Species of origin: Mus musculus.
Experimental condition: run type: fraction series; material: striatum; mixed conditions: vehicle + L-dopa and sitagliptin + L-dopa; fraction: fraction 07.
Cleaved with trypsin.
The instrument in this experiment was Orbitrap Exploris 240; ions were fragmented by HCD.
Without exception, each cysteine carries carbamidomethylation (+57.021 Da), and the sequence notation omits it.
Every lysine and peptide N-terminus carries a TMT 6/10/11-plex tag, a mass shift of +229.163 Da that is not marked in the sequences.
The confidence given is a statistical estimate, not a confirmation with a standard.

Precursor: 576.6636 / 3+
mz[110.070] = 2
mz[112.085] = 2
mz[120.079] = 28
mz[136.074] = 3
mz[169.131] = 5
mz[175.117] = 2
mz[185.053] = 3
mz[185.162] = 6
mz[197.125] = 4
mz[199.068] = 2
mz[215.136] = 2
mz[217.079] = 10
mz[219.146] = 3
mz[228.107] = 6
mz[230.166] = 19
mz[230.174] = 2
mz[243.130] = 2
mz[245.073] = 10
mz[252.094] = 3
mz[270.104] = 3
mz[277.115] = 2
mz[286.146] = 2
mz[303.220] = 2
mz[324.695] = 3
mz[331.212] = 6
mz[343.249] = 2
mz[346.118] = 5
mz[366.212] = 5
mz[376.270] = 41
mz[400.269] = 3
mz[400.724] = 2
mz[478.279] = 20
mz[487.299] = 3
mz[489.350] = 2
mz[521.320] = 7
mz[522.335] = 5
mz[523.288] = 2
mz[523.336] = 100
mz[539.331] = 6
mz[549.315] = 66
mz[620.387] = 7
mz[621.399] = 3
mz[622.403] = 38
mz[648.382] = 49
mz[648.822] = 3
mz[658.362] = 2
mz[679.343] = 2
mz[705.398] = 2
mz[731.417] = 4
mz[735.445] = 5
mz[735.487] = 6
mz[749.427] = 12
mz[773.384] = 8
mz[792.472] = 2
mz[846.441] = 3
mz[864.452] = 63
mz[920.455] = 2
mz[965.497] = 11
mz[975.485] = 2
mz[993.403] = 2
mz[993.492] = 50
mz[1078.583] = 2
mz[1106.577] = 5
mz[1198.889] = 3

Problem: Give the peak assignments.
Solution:
376.270 y(1) +K
523.336 y(2) +F
622.403 y(3) +V
735.487 y(4) +L
331.212 b(1) +T
478.279 b(2) +F
549.315 b(3) +A
648.382 b(4) +V
749.427 b(5) +T
864.452 b(6) +D
993.492 b(7) +E
1106.577 b(8) +L
731.417 b(5)-H2O
846.441 b(6)-H2O
975.485 b(7)-H2O
303.220 a(1)
521.320 a(3)
620.387 a(4)
965.497 a(7)
1078.583 a(8)
199.068 internal TD-H2O
215.136 internal EL-CO
217.079 internal TD
243.130 internal EL
245.073 internal DE
346.118 internal TDE
120.079 Imm-F
230.166 tag ion

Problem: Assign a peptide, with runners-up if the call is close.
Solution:
#1 TFAVTDELVFK	99%